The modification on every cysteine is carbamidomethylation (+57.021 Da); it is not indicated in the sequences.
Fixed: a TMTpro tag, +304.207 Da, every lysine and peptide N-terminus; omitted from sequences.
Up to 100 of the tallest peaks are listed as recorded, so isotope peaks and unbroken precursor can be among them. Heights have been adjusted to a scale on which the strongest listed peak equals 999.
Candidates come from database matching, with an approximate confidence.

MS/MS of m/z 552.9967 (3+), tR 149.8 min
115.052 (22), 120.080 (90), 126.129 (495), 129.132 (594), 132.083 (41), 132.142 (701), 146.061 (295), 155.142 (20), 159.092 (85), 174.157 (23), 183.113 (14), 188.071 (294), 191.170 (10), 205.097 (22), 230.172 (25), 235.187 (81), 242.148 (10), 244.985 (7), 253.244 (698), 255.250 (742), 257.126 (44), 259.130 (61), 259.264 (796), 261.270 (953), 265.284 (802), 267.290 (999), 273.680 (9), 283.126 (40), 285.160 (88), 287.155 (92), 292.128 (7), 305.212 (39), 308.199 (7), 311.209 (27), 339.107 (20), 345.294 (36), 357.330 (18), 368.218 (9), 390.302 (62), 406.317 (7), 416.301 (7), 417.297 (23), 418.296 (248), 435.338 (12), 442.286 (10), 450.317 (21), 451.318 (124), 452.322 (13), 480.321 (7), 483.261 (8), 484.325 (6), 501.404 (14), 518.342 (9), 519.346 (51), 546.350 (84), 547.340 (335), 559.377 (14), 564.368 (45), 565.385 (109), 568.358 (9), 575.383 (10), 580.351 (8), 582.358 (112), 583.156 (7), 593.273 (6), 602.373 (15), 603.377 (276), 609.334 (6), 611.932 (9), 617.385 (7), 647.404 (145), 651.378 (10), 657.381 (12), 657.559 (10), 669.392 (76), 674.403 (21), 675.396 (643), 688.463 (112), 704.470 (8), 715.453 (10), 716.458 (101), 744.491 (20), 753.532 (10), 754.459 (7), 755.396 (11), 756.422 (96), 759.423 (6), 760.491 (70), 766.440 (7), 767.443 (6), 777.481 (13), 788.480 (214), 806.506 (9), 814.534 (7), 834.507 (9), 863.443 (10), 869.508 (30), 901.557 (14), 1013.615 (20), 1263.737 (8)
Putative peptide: LEQLLSSMK
P(correct): 0.99
Chemical formula: C61[13C]14H131N13[15N]4O21S | Calculated mass: 1655.9777 Da | Mass error: -5.7 ppm | Share of listed intensity explained: 35% | From protein: Isocitrate dehydrogenase [NAD] subunit, mitochondrial (Idh3b, G3H450) | Position in protein: 97-105 | Protein's organism: Cricetulus griseus | Precursor neutral mass: 1655.968 Da | Residues whose order the peaks leave open: none
Peak labels: 132.142: reporter ion, 675.396: b3+, 129.132: reporter ion, 126.129: reporter ion, 547.340: b2+, 418.296: b1+, 788.480: b4+, 647.404: a3+, 451.318: y1+, 582.358: y2+, 756.422: y4+, 669.392: y3+, 760.491: a4+, 390.302: a1+, 519.346: a2+, 305.212: whole tag, 869.508: y5+, 901.557: b5+, 452.322: y1+ isotope, 657.381: b3-H2O+, 651.378: y3-H2O+

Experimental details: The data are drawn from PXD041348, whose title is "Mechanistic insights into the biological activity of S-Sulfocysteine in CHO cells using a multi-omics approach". The material is from Cricetulus griseus. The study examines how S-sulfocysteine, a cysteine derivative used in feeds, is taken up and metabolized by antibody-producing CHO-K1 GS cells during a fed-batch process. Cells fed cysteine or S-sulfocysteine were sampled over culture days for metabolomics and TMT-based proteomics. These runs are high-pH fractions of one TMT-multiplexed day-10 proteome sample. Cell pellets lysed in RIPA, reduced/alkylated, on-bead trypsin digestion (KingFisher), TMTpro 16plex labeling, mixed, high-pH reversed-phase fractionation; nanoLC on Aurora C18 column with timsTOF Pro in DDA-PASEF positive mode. Conditions of this sample: run type: fraction series; strain: CHO-K1 GS; material: cells; extract: tryptic peptides, high pH reversed-phase fraction; fraction: fraction 4. Proteins were digested with trypsin. Instrument used: timsTOF Pro.